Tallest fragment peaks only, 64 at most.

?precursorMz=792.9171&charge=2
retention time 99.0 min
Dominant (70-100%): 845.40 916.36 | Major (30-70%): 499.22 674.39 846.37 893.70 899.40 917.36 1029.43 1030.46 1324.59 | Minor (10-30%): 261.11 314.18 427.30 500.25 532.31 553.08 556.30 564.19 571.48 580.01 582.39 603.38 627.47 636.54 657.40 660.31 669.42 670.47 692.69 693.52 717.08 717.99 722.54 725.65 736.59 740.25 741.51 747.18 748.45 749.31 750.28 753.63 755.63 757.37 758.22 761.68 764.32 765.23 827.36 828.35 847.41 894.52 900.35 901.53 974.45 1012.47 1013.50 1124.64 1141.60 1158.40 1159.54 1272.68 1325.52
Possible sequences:
  AEILELAGNAARDNK, 0.99
Modified residues: none; Elemental formula: C66H113N21O24; Theoretical neutral mass: 1583.8267 Da; Explained intensity: 54%; Backbone bonds with an ion: 10 of 14; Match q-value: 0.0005; Order not fixed by the main ion series: E2-I3, G8-N9, R12-D13, N14-K15
Matched peaks: y8 = 845.40; y9 = 916.36; y8 isotope = 846.37; y9 isotope = 917.36; y10 = 1029.43; y6 = 674.39; y10 isotope = 1030.46; b13 = 1324.59; b13 isotope = 1325.52; y8-NH3 = 828.35; b7 = 740.25; y12++ = 636.54; y5 = 603.38; y14++ = 757.37; y11++ = 580.01; y10-NH3 = 1012.47; y11 = 1158.40; b3 = 314.18; b5 = 556.30; y11 isotope = 1159.54; b6 = 669.42; y10-NH3 isotope = 1013.50; y8-H2O = 827.36; y2 = 261.11; y4 = 532.31; b4 = 427.30

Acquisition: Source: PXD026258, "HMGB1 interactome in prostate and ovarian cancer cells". The sample was taken from Homo sapiens. Sample conditions: material: cancer cells. The digest was prepared with trypsin. The fragmentation method was CID, and the measurements were made on LTQ Orbitrap Velos. Fragment tolerance: 0.5 m/z.